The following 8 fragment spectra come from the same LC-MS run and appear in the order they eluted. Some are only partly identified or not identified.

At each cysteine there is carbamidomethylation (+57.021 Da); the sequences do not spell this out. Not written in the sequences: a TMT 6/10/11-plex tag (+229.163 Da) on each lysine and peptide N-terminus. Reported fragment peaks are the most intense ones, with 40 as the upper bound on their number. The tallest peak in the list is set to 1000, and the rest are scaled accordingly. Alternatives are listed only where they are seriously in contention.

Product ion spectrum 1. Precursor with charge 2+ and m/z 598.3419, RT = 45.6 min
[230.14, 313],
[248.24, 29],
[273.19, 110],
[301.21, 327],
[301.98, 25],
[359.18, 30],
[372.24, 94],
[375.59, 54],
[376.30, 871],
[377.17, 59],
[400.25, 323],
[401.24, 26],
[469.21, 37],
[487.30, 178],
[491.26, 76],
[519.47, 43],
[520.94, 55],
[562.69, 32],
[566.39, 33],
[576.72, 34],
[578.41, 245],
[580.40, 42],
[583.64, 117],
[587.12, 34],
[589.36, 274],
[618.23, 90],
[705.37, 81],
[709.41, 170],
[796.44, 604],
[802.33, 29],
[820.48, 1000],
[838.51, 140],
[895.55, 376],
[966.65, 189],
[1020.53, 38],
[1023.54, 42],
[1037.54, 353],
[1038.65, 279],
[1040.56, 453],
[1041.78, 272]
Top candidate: AVSMSDK (confidence 0.99)
Peak labels: 820.48 b6; 376.30 y1; 796.44 y5; 895.55 y6; 301.21 b1; 400.25 b2; 589.36 precursor-H2O(2+); 578.41 y3; 487.30 b3; 709.41 y4; 273.19 a1; 372.24 a2; 618.23 b4; 705.37 b5; 491.26 y2; 377.17 y1 isotope; 469.21 b3-H2O; 359.18 y1-NH3; 802.33 b6-H2O; 401.24 b2 isotope

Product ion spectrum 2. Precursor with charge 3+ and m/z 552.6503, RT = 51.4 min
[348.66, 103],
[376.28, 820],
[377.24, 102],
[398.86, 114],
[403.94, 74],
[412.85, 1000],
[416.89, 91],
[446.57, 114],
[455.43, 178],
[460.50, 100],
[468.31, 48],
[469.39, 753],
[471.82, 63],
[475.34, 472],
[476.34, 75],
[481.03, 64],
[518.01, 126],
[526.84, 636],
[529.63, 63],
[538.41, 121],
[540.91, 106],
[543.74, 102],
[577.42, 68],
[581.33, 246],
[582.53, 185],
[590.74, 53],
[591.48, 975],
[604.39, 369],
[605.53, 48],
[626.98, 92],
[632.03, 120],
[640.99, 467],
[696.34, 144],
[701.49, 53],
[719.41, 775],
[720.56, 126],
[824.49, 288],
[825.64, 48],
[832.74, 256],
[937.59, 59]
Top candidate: HTLN[Deamidated]QIDEVK (confidence 0.95)
Peak labels: 412.85 b5(2+); 591.48 b8(2+); 376.28 y1; 719.41 y4; 469.39 b6(2+); 526.84 b7(2+); 475.34 y2; 640.99 b9(2+); 604.39 y3; 824.49 b5; 581.33 b3; 696.34 b4; 518.01 b7-H2O(2+); 720.56 y4 isotope; 538.41 y7(2+); 632.03 b9-H2O(2+); 348.66 b4(2+); 377.24 y1 isotope; 460.50 b6-H2O(2+); 416.89 y5(2+); 476.34 y2 isotope; 403.94 b5-H2O(2+); 481.03 y6(2+); 471.82 y6-H2O(2+); 937.59 b6; 701.49 y4-H2O; 468.31 b2; 605.53 y3 isotope; 825.64 b5 isotope

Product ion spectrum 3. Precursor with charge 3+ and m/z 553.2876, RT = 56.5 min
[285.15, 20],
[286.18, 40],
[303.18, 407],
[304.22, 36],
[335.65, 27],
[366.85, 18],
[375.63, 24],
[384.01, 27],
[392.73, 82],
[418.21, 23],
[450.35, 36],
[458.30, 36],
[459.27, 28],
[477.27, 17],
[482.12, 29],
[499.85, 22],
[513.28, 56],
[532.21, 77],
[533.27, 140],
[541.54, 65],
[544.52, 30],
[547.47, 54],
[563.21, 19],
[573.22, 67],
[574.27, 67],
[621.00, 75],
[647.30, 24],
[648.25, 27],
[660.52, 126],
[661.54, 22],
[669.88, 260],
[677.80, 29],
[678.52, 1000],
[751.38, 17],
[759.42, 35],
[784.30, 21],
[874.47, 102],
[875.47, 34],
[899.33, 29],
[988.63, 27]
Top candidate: ALVFVDNHDN[Deamidated]QR (confidence 0.99)
Peak labels: 678.52 b10(2+); 303.18 y2; 533.27 y4; 660.52 b4; 874.47 b6; 392.73 y6(2+); 621.00 b9(2+); 573.22 y9(2+); 513.28 b3; 286.18 y2-NH3; 450.35 y7(2+); 759.42 b5; 875.47 b6 isotope; 899.33 y7; 988.63 b7; 335.65 y5(2+); 418.21 y3; 661.54 b4 isotope; 499.85 y8(2+); 784.30 y6; 285.15 y2-H2O

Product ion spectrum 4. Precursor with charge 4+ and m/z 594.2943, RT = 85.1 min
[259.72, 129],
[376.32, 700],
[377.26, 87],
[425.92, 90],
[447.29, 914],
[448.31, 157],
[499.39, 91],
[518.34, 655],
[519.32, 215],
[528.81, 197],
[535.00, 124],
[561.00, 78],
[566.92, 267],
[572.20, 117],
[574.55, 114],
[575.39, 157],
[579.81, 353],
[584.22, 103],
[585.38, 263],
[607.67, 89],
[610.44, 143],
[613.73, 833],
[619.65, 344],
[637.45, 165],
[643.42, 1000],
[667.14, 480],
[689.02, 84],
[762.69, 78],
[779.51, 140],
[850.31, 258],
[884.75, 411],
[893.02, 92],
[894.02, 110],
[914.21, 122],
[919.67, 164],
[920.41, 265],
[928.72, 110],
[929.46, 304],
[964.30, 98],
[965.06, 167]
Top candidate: LYGSEAFATDFQDSAAAK + an aluminium ion in place of three protons (+23.958 Da) (site open) (confidence 0.40)
Peak labels: 447.29 y2; 376.32 y1; 518.34 y3; 884.75 b14-H2O(2+); 585.38 b9(2+); 850.31 b6 or b13(2+); 519.32 y3 isotope; 919.67 y7; 448.31 y2 isotope; 779.51 b5; 259.72 y3(2+); 964.30 b16(2+); 377.26 y1 isotope; 762.69 y12(2+)

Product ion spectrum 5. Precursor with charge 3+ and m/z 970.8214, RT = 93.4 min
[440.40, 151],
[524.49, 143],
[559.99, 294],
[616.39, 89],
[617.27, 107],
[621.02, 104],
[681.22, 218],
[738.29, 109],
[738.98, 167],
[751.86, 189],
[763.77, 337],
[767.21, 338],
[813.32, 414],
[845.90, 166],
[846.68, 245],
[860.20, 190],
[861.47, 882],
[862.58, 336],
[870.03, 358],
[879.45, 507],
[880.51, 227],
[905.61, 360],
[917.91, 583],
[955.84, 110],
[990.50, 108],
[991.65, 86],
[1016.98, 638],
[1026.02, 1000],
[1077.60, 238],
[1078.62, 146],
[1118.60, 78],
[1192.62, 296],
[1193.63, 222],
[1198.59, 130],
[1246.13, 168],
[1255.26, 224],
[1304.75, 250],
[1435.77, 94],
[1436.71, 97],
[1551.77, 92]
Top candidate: GHLDVQPAALEDGWDSEPFTLVER (confidence 0.99)
Peak labels: 861.47 y7; 1016.98 y18(2+); 917.91 b15(2+); 879.45 b6; 767.21 b13(2+); 862.58 y7 isotope; 1192.62 y10; 559.99 b9(2+); 1077.60 y9; 880.51 b6 isotope; 1193.63 y10 isotope; 681.22 b11(2+); 860.20 b14(2+); 440.40 b6(2+); 1078.62 y9 isotope; 524.49 b8(2+); 738.29 b12(2+); 990.50 y8; 617.27 y5; 1436.71 y12 isotope; 1435.77 y12; 616.39 b10(2+); 991.65 y8 isotope; 1118.60 b9

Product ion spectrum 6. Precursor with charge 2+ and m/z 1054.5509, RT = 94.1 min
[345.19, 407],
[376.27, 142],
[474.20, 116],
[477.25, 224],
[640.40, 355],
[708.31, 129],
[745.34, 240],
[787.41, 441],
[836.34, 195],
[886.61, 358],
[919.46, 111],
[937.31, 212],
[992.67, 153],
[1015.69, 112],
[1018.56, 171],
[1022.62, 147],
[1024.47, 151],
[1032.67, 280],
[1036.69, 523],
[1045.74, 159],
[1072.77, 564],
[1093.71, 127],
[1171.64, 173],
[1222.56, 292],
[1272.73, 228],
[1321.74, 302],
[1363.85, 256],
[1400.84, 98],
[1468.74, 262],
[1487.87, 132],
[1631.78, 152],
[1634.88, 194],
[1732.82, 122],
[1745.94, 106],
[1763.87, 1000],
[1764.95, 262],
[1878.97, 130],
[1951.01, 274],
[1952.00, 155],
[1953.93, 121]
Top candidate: N[Deamidated]EFSQTVGEVFYTK (confidence 0.99)
Peak labels: 1763.87 y13; 1072.77 y7; 1036.69 b7; 787.41 y4; 345.19 b1; 886.61 y5; 640.40 y3; 1321.74 b10; 1222.56 b9; 1764.95 y13 isotope; 1468.74 b11; 1272.73 y9; 477.25 y2; 937.31 b6; 836.34 b5; 1634.88 y12; 1171.64 y8; 1018.56 b7-H2O; 1045.74 precursor-H2O(2+); 1631.78 b12; 376.27 y1; 1487.87 y11; 708.31 b4; 1732.82 b13; 474.20 b2; 1015.69 y6; 919.46 b6-H2O; 1745.94 y13-H2O; 1400.84 y10

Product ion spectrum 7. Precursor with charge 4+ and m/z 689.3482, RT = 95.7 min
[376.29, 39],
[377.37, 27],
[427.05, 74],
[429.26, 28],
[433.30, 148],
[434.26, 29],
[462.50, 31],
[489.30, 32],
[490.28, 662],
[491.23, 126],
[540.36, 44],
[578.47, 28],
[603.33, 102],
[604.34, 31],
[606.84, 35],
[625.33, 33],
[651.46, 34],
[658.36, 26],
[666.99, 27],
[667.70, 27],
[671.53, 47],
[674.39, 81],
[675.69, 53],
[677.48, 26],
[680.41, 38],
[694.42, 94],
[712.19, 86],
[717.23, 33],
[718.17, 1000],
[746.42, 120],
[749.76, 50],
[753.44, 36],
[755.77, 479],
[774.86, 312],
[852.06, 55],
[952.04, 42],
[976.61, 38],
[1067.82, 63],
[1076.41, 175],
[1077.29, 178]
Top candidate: AQPVQVAEGSEPDGFWEALGGK plus an aluminium ion in place of three protons (+23.958 Da), site not determined (confidence 0.40)
Peak labels: 490.28 y3; 1076.41 b18(2+); 433.30 y2; 491.23 y3 isotope; 603.33 y4; 694.42 y11-H2O(2+); 674.39 y5; 852.06 y14(2+); 952.04 y16(2+); 376.29 y1; 976.61 b16(2+); 753.44 b5; 625.33 b4; 604.34 y4 isotope; 434.26 y2 isotope; 429.26 b2

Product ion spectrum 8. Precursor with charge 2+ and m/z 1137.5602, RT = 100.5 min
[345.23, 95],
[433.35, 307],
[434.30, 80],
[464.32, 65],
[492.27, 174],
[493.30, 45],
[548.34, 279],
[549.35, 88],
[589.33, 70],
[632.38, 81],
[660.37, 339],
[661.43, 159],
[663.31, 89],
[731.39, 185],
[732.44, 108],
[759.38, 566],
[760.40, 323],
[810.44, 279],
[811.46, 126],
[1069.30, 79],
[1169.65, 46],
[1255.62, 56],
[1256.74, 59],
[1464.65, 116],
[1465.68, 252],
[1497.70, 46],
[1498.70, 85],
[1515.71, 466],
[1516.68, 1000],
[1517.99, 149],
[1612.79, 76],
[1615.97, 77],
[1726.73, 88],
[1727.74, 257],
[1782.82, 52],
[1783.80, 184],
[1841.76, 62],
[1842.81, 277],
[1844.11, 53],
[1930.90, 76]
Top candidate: DFPAVPYSGWDFN[Deamidated]DGK (confidence 0.98)
Peak labels: 759.38 b5; 1515.71 y11; 660.37 b4; 760.40 b5 isotope; 433.35 y2; 548.34 y3; 810.44 y5; 731.39 a5; 492.27 b2; 661.43 b4 isotope; 811.46 y5 isotope; 1464.65 b11; 345.23 b1; 663.31 y4; 549.35 y3 isotope; 1726.73 b13; 1498.70 y11-NH3; 632.38 a4; 434.30 y2 isotope; 589.33 b3; 464.32 a2; 1841.76 b14; 1255.62 y9; 1782.82 y14; 1497.70 y11-H2O; 493.30 b2 isotope

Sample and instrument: The sample was obtained from Homo sapiens. Sample details: material: bronchoalveolar lavage fluid supernatant; mixed groups: active TB pretreatment and end of treatment in one TMT set; extract: albumin and IgG depleted, C18 StageTip fractionated peptides; fraction: fraction 3. The protease used was trypsin. Mass spectrometer: Orbitrap Fusion Lumos. Fragmentation method: CID. Fragments were measured at unit resolution, so match them within 0.5 m/z.